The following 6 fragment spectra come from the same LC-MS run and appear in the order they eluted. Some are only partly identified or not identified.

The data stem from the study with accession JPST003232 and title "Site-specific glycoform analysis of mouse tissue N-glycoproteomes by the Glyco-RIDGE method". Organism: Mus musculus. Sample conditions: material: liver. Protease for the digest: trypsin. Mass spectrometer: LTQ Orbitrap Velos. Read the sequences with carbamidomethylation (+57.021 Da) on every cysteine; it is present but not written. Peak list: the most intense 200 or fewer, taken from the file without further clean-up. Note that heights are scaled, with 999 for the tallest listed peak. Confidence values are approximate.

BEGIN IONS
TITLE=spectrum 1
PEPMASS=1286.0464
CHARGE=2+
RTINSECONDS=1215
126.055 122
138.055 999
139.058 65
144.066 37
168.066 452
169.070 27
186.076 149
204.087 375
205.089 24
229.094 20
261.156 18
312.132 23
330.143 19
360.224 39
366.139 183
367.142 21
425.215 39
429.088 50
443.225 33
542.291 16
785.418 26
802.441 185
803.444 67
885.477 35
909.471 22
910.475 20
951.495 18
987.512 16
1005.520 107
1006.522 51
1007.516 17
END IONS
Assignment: NNTIVNK with an N-glycan of about 1769 Da, composition not settled
Match confidence: probable
Interpreted peaks: ox HexNAc fragment = 138.055; ox HexNAc fragment isotope = 139.058; ox HexNAc fragment = 144.066; ox HexNAc-2H2O = 168.066; ox HexNAc-2H2O isotope = 169.070; ox HexNAc-H2O = 186.076; ox HexNAc = 204.087; ox HexNAc isotope = 205.089; b2 = 229.094; y2 = 261.156; b3-18 = 312.132; b3 = 330.143; y3 = 360.224; ox HexHexNAc = 366.139; ox HexHexNAc isotope = 367.142; b4-18 = 425.215; b4 = 443.225; b5 = 542.291; Y0 = 802.441; Y0 isotope = 803.444; Y1 = 1005.520; Y1 isotope = 1006.522

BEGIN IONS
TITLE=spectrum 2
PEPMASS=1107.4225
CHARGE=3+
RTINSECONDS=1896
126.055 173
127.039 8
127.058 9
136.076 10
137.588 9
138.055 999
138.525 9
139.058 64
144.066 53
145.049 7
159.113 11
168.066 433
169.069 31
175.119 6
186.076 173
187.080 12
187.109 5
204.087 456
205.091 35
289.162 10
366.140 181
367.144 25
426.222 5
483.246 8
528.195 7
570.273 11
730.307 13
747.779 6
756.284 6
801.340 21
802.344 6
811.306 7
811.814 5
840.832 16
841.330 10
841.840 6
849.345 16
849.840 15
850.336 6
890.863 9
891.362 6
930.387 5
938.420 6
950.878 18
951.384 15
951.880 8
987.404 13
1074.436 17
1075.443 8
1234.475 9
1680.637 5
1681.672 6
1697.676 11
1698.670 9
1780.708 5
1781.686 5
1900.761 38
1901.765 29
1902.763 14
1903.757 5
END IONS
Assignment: SVYN(HexNAc4Hex5)CSGEACSGHNR
Match confidence: probable
PTMs: an N-glycan of composition HexNAc4Hex5 on N4
Chemical formula: C127H202N28O71S2
Interpreted peaks: ox HexNAc fragment = 138.055; ox HexNAc fragment isotope = 139.058; ox HexNAc fragment = 144.066; a2 = 159.113; ox HexNAc-2H2O = 168.066; ox HexNAc-2H2O isotope = 169.069; ox HexNAc-H2O = 186.076; ox HexNAc-H2O isotope = 187.080; ox HexNAc = 204.087; ox HexNAc isotope = 205.091; y2 = 289.162; ox HexHexNAc = 366.140; ox HexHexNAc isotope = 367.144; y5 = 570.273; y6 = 730.307; y7 = 801.340; y7 isotope = 802.344; Y0^2+ = 849.345; Y0^2+ isotope = 849.840; Y0^2+ 2nd isotope = 850.336; Y1^2+ = 950.878; Y1^2+ isotope = 951.384; Y1^2+ 2nd isotope = 951.880; y9 = 987.404; y10 = 1074.436; y10 isotope = 1075.443; Y0 = 1697.676; Y0 isotope = 1698.670; Y1 = 1900.761; Y1 isotope = 1901.765; Y1 2nd isotope = 1902.763; Y1 3rd isotope = 1903.757

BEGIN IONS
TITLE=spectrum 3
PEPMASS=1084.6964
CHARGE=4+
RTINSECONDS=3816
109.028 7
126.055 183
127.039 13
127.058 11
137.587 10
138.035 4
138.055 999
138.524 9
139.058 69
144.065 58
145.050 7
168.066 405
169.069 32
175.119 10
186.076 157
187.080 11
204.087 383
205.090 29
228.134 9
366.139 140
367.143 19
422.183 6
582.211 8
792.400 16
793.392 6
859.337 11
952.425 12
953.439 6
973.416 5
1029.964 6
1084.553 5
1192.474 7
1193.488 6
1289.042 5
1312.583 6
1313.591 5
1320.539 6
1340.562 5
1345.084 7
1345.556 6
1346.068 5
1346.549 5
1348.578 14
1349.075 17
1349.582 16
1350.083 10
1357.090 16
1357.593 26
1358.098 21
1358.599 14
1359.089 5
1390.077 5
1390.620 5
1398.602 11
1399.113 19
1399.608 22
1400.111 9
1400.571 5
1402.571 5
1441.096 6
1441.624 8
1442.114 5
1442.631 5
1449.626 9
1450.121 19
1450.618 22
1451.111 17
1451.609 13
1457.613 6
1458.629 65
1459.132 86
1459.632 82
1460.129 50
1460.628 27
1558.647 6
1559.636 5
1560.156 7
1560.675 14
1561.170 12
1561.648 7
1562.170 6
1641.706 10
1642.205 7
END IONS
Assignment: no peptide assigned

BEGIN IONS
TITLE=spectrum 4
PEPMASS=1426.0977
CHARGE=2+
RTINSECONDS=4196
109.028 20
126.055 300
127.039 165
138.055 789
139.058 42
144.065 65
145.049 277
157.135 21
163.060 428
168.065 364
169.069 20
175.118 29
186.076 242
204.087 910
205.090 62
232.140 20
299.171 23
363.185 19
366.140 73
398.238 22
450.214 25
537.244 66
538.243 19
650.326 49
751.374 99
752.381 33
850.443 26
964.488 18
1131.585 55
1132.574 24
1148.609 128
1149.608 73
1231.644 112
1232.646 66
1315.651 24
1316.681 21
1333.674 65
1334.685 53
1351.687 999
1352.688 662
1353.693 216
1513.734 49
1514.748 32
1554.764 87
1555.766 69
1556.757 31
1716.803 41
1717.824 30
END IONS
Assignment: ALN(HexNAc2Hex8)VTLSSMGR
Match confidence: probable
PTMs: an N-glycan of composition HexNAc2Hex8 on N3
Chemical formula: C111H191N17O66S
Interpreted peaks: ox HexNAc fragment = 138.055; ox HexNAc fragment isotope = 139.058; ox HexNAc fragment = 144.065; a2 = 157.135; ox HexNAc-2H2O = 168.065; ox HexNAc-2H2O isotope = 169.069; y1 = 175.118; ox HexNAc-H2O = 186.076; ox HexNAc = 204.087; ox HexNAc isotope = 205.090; y2 = 232.140; b3 = 299.171; y3 = 363.185; ox HexHexNAc = 366.140; b4 = 398.238; y4 = 450.214; y5 = 537.244; y5 isotope = 538.243; y6 = 650.326; y7 = 751.374; y7 isotope = 752.381; y8 = 850.443; y9 = 964.488; Y0 = 1148.609; Y0 isotope = 1149.608; Y1 = 1351.687; Y1 isotope = 1352.688; Y1 2nd isotope = 1353.693; Y2 = 1554.764; Y2 isotope = 1555.766; Y2 2nd isotope = 1556.757; Y3 = 1716.803

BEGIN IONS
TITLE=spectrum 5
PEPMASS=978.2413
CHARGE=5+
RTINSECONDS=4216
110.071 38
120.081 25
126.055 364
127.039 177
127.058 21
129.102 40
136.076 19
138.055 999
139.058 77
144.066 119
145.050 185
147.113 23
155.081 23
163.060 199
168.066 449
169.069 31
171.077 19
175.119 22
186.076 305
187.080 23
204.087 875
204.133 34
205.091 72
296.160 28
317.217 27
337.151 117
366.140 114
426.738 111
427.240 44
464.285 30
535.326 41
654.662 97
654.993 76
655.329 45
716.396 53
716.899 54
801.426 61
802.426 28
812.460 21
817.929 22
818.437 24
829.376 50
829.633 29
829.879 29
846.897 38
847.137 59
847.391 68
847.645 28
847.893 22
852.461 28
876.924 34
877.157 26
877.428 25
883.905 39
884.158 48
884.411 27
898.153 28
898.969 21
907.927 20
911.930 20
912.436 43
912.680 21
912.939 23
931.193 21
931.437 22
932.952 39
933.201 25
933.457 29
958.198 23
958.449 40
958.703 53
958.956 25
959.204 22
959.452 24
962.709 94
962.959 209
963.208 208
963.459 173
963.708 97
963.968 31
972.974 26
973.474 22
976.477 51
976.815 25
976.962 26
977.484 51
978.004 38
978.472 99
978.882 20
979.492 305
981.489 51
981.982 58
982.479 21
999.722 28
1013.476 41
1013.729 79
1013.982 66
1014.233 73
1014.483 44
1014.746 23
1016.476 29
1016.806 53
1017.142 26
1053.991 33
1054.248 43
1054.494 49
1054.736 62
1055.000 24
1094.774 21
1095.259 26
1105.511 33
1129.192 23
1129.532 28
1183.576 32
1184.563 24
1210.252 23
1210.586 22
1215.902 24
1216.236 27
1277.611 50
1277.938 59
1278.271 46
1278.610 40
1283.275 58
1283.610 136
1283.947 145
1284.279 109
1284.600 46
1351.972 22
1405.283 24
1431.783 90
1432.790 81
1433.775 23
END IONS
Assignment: ERVVRPDSELGERPPEDNQSFQYDHEAFLGK plus an N-glycan near 1241 Da; its composition is open, taking the precursor as the M+1 isotope peak
Match confidence: probable
Interpreted peaks: Imm-H = 110.071; Imm-F = 120.081; y1-18 = 129.102; Imm-Y = 136.076; ox HexNAc fragment = 138.055; ox HexNAc fragment isotope = 139.058; ox HexNAc fragment = 144.066; y1 = 147.113; ox HexNAc-2H2O = 168.066; ox HexNAc-2H2O isotope = 169.069; ox HexNAc-H2O = 186.076; ox HexNAc-H2O isotope = 187.080; ox HexNAc = 204.087; y2 = 204.133; ox HexNAc isotope = 205.091; y3 = 317.217; ox HexHexNAc = 366.140; b7^2+ = 426.738; b7^2+ isotope = 427.240; y4 = 464.285; y5 = 535.326; b17^3+ = 654.662; b17^3+ isotope = 654.993; b17^3+ 2nd isotope = 655.329; y7 = 801.426; y7 isotope = 802.426; b7 = 852.461; Y0^4+ = 911.930; Y1^4+ = 962.709; Y1^4+ isotope = 962.959; Y1^4+ 2nd isotope = 963.208; Y1^4+ 3rd isotope = 963.459; b17-17^2+ = 972.974; b17-17^2+ isotope = 973.474; b17^2+ = 981.489; b17^2+ isotope = 981.982; b17^2+ 2nd isotope = 982.479; Y2^4+ = 1013.476; Y2^4+ isotope = 1013.729; Y2^4+ 2nd isotope = 1013.982; Y2^4+ 3rd isotope = 1014.233; Y3^4+ = 1053.991; Y3^4+ isotope = 1054.248; y27^3+ = 1054.494; Y1^3+ = 1283.275; Y1^3+ isotope = 1283.610; Y1^3+ 2nd isotope = 1283.947; Y1^3+ 3rd isotope = 1284.279

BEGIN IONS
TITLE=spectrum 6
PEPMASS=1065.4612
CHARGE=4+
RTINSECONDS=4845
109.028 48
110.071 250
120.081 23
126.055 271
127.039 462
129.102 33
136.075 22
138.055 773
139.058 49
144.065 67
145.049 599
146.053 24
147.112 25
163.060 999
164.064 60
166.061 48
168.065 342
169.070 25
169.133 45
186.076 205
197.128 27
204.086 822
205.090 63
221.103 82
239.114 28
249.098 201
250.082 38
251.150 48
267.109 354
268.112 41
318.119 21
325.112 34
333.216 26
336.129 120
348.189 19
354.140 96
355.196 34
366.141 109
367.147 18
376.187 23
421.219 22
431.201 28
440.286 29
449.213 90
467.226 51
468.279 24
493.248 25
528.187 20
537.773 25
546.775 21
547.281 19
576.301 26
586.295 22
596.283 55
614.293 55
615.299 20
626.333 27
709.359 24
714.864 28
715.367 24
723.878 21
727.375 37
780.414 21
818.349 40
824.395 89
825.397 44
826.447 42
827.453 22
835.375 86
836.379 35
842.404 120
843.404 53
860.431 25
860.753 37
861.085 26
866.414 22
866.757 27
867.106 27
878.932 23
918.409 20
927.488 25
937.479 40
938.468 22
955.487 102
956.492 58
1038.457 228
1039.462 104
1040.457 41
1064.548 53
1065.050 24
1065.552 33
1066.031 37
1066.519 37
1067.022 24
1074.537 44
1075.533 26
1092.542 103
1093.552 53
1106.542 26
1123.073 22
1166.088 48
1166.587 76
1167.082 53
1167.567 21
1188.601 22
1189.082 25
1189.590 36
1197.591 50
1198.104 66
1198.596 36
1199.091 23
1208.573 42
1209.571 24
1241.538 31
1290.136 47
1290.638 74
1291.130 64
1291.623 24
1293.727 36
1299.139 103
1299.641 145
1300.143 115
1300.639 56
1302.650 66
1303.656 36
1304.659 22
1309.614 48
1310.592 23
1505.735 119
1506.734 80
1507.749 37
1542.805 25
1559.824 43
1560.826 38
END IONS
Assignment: EHSLFLDIHPVTGIPMN(HexNAc2Hex9)CSVK
Match confidence: probable
PTMs: an N-glycan of composition HexNAc2Hex9 on N17
Chemical formula: C176H284N30O86S2
Interpreted peaks: Imm-H = 110.071; Imm-F = 120.081; y1-18 = 129.102; ox HexNAc fragment = 138.055; ox HexNAc fragment isotope = 139.058; ox HexNAc fragment = 144.065; y1 = 147.112; ox HexNAc-2H2O = 168.065; ox HexNAc-2H2O isotope = 169.070; internal PV-28 = 169.133; ox HexNAc-H2O = 186.076; internal PV = 197.128; ox HexNAc = 204.086; ox HexNAc isotope = 205.090; a2 = 239.114; b2-18 = 249.098; internal IH = 251.150; b2 = 267.109; b2 isotope = 268.112; y3 = 333.216; b3-18 = 336.129; internal SLF = 348.189; b3 = 354.140; internal PVTG = 355.196; ox HexHexNAc = 366.141; ox HexHexNAc isotope = 367.147; internal FLD = 376.187; b4-18 = 449.213; b4 = 467.226; internal PVTGI = 468.279; y4 = 493.248; ox Hex2HexNAc = 528.187; b9-18^2+ = 537.773; b9^2+ = 546.775; b9^2+ isotope = 547.281; b10-18^2+ = 586.295; b5-18 = 596.283; b5 = 614.293; b5 isotope = 615.299; b6-18 = 709.359; b13-18^2+ = 714.864; b13-18^2+ isotope = 715.367; b13^2+ = 723.878; b6 = 727.375; b14^2+ = 780.414; y7-17 = 818.349; b7-18 = 824.395; b7-18 isotope = 825.397; y7 = 835.375; y7 isotope = 836.379; b7 = 842.404; b7 isotope = 843.404; a8 = 927.488; b8-18 = 937.479; b8 = 955.487; b8 isotope = 956.492; a9 = 1064.548; a9 isotope = 1065.552; b9-18 = 1074.537; b9-18 isotope = 1075.533; b9 = 1092.542; b9 isotope = 1093.552; y10 = 1106.542; Y0^2+ = 1197.591; Y1^2+ = 1299.139; Y1^2+ isotope = 1299.641; Y1^2+ 2nd isotope = 1300.143; Y1^2+ 3rd isotope = 1300.639; y12 = 1302.650; y12 isotope = 1303.656; y12 2nd isotope = 1304.659; b14 = 1559.824; b14 isotope = 1560.826